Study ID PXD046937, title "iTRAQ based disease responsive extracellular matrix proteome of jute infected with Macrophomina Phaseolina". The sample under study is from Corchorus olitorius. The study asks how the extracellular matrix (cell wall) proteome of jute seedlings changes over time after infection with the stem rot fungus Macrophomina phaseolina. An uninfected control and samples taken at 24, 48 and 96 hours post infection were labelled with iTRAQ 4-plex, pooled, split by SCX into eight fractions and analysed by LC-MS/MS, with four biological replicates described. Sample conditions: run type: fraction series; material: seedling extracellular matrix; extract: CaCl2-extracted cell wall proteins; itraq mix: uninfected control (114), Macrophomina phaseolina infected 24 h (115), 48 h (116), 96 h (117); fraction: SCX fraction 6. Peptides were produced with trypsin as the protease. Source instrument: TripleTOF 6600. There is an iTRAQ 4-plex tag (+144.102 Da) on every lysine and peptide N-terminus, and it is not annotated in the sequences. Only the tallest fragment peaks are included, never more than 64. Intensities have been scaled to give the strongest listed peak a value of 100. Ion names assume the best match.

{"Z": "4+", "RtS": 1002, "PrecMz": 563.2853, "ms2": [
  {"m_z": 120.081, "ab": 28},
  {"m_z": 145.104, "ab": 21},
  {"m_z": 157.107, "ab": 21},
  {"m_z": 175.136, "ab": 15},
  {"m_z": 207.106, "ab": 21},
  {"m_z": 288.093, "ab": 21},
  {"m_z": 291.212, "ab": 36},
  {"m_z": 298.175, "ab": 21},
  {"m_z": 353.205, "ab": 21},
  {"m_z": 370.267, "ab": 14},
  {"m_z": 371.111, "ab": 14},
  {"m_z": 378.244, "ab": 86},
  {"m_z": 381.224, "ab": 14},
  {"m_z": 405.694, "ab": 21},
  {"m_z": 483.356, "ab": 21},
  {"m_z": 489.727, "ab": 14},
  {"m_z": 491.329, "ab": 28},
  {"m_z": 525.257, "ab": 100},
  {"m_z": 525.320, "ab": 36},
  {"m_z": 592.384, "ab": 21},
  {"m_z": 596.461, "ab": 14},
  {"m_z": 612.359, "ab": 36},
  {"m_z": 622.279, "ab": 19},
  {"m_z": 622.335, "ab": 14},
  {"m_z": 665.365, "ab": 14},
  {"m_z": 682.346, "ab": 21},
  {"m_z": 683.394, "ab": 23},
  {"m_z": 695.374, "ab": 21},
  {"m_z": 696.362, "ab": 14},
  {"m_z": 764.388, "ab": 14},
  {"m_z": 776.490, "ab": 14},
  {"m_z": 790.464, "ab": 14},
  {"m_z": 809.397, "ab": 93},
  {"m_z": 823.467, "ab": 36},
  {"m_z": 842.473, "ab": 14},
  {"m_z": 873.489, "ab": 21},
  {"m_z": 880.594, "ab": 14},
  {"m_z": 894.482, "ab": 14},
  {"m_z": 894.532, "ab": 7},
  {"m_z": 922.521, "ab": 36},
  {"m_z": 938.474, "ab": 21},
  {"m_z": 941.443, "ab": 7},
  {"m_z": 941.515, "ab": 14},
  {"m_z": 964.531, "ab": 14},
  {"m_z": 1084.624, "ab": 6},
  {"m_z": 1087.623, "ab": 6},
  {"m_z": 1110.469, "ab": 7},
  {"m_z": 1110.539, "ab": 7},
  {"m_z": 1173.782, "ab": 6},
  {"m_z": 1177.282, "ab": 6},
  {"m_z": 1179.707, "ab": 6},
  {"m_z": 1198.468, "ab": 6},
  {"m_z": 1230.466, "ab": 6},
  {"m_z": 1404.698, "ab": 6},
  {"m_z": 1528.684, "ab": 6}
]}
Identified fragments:
y1 291.212
y2 378.244
y3 525.320
y4 612.359
y5 683.394
b2 353.205
b4 525.257
b6 695.374
b7 809.397
b8 922.521
y4-NH3²⁺ 298.175
y5-H2O 665.365
y7-H2O 823.467
y8-H2O 938.474
y10-H2O 1110.539
b13-H2O²⁺ 696.362
immonium F 120.081
Likeliest peptide: HAGDLGNITVGDDGTASFSK (firm, 99%)
Chemical formula: C90[13C]6H152N26[15N]2O34
Mass error: -2.1 ppm
Bond coverage: 10 of 19
Organism: Corchorus olitorius
Residues whose order the peaks leave open: H1-A2, G3-D4, L5-G6, T9-T15